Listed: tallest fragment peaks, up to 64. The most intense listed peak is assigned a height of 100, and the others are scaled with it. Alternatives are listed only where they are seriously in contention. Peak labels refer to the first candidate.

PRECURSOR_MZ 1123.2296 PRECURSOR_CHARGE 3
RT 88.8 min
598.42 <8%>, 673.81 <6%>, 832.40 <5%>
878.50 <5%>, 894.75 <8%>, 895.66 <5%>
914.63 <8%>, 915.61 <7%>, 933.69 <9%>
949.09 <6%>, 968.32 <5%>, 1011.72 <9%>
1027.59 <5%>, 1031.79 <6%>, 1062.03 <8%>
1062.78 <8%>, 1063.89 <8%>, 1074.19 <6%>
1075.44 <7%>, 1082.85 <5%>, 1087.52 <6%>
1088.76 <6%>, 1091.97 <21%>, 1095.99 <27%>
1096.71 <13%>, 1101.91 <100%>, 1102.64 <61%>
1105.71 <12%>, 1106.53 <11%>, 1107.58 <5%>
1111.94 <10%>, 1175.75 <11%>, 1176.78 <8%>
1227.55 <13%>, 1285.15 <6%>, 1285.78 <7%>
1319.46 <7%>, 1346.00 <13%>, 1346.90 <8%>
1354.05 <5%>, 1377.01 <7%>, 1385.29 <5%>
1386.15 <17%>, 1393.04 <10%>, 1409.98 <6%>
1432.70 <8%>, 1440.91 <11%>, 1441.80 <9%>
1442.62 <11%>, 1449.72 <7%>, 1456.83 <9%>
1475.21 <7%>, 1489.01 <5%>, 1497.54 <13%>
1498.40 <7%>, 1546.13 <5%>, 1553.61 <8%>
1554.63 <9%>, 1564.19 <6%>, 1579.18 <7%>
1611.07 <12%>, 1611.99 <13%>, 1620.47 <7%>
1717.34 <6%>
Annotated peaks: 1227.55: y21²⁺, 1096.71: b19²⁺, 1346.00: y12, 1611.07: b28²⁺ or y28-H2O²⁺, 1175.75: y10, 1011.72: b17²⁺, 1456.83: y13-NH3, 933.69: y8, 1176.78: y10 13C, 1553.61: b27²⁺, 1346.90: y12 13C, 1062.78: y9, 914.63: b8, 894.75: y16²⁺, 598.42: b5, 1027.59: b9, 1385.29: y24²⁺
Putative IDs:
- KLNEINSDIQNM(ox)YAENQGLLETDKTIIDK with an M+1 precursor [tentative]
- KLNEINSDIQ(deam)NM(ox)YAENQGLLETDKTIIDK [doubtful]
- KLNEINSDIQN(deam)M(ox)YAENQGLLETDKTIIDK [doubtful]
- KLNEINSDIQNM(ox)YAENQ(deam)GLLETDKTIIDK [doubtful]

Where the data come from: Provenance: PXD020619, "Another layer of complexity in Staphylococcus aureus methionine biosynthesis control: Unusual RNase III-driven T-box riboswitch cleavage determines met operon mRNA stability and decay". The specimen is from Staphylococcus aureus subsp. aureus str. Newman. Recorded for this sample: strain: Newman; material: cells; medium: chemically defined medium without methionine; treatment: methionine addition after methionine deprivation; dose: 10 mM methionine; time: 60 min after methionine addition; method: Orbitrap Elite, label-free. Protease used: trypsin. Fragmentation was done with CID. Low-resolution MS/MS; allow 0.5 m/z on fragment masses.